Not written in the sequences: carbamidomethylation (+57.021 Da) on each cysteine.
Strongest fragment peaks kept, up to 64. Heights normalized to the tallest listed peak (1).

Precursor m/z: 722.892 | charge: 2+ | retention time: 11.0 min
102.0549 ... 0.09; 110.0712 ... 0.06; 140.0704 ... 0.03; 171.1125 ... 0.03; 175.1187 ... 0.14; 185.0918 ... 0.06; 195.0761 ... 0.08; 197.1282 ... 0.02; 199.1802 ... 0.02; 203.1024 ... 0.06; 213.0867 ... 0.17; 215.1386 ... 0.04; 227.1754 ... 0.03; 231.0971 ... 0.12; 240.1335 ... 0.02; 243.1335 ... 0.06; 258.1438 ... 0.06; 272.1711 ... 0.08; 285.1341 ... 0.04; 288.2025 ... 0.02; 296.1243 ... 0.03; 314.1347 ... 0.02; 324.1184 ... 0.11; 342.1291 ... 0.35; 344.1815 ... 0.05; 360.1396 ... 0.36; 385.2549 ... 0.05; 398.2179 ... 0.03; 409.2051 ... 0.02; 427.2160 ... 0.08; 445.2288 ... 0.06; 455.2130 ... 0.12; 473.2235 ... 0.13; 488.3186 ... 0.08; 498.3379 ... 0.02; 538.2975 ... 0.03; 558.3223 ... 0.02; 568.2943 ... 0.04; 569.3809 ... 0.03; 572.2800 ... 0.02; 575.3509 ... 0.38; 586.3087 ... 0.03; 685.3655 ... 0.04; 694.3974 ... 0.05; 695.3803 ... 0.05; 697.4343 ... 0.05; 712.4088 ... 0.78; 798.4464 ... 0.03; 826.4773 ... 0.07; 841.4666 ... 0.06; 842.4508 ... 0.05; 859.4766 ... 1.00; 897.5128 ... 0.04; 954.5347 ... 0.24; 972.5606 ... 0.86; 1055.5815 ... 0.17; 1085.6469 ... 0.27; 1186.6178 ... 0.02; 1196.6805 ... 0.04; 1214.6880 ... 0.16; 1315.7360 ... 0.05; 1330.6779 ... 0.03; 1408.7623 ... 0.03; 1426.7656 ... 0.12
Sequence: ETEILFHSSLLR (99%)
Molecular formula: C65H105N17O20
Monoisotopic mass: 1443.7722 Da
Share of listed intensity explained: 78%
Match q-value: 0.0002
Neutral mass: 1443.769 Da
Order not fixed by the main ion series: S9-L10
Assigned peaks: 859.4766 -> y7+, 972.5606 -> y8+, 712.4088 -> y6+, 575.3509 -> y5+, 360.1396 -> b3+, 342.1291 -> b3-H2O+, 1085.6469 -> y9+, 213.0867 -> b2-H2O+, 1214.6880 -> y10+, 175.1187 -> y1+, 473.2235 -> b4+, 231.0971 -> b2+, 455.2130 -> b4-H2O+, 102.0549 -> a1+, 488.3186 -> y4+, 243.1335 -> internal EI, 110.0712 -> imm H, 445.2288 -> a4+, 203.1024 -> a2+, 841.4666 -> y7-H2O+, 344.1815 -> internal TEI, 694.3974 -> y6-H2O+, 1315.7360 -> y11+, 842.4508 -> y7-NH3+, 695.3803 -> y6-NH3+, 568.2943 -> b5-H2O+, 285.1341 -> internal FH, 1196.6805 -> y10-H2O+, 215.1386 -> internal EI-CO, 586.3087 -> b5+, 398.2179 -> internal LFH, 227.1754 -> internal IL, 288.2025 -> y2+, 558.3223 -> y5-NH3+, 199.1802 -> internal IL-CO
Likely also present: IGSMTGAEQALLPR [z=2] - 171.1125 -> b2+, 258.1438 -> b3+, 272.1711 -> y2+, 385.2549 -> y3+, 498.3379 -> y4+, 697.4343 -> y6+, 826.4773 -> y7+, 897.5128 -> y8+, 954.5347 -> y9+, 1055.5815 -> y10+, 1186.6178 -> y11+, 1330.6779 -> y13+

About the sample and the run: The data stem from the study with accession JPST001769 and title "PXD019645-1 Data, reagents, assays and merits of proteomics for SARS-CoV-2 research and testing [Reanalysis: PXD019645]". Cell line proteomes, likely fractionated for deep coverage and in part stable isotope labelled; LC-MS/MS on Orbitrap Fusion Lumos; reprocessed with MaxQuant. Protein cleavage by trypsin. Acquisition instrument: Orbitrap Fusion Lumos.